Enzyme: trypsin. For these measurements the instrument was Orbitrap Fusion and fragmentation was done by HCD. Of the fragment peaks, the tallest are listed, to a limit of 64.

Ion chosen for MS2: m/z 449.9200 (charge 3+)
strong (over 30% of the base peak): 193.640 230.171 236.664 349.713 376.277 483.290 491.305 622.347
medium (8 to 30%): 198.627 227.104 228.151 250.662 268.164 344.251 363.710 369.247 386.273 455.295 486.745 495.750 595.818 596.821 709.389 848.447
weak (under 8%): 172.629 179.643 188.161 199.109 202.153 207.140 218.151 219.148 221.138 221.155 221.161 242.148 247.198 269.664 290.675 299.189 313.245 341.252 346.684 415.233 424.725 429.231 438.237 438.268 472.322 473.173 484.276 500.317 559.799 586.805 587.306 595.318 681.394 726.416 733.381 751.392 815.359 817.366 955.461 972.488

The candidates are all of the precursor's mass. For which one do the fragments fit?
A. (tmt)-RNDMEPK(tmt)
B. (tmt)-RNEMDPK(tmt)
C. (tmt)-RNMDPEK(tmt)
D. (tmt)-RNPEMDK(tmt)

Select D ((tmt)-RNPEMDK(tmt)). Matched b and y ions stand at 9 for A, 9 for B, 9 for C and 16 for D.

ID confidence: 99%
Identified fragments:
b1++	193.640
internal-PE-CO	199.109
internal-PE	227.104
whole tag	230.171
b2-NH3++	242.148
b2++	250.662
b3-NH3++	290.675
b3++	299.189
b4++	363.710
y1	376.277
b1	386.273
y5++	424.725
b5++	429.231
a2	472.322
internal-PEMD	473.173
b2-NH3	483.290
b6++	486.745
y2	491.305
b2	500.317
y3	622.347
b4-NH3	709.389
b4	726.416
y4-H2O	733.381
y4	751.392
y5	848.447
b6-NH3	955.461
b6	972.488